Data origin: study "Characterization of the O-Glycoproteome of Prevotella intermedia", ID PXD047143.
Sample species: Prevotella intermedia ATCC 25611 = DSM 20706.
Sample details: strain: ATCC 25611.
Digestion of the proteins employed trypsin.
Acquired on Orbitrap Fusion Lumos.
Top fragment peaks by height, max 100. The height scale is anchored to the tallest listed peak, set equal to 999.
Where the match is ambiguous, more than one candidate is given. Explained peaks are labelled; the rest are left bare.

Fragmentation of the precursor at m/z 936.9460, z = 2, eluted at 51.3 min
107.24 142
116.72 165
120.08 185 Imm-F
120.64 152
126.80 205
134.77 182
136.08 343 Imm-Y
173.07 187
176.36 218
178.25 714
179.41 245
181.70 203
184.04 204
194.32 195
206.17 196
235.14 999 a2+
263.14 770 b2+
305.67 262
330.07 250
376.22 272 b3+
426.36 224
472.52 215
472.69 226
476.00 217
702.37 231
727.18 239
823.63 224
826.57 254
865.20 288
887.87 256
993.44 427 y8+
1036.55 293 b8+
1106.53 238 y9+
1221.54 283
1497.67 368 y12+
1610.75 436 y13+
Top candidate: VYLFEDLRPTPEC(+57.02)SF
Confidence: 0.90
Monoisotopic mass: 1871.8764 Da; Mass error: +0.6 ppm; Matched intensity: 41%; Bonds covered: 5 of 14; Precursor neutral mass: 1871.877 Da; Termini: one end was not made by the enzyme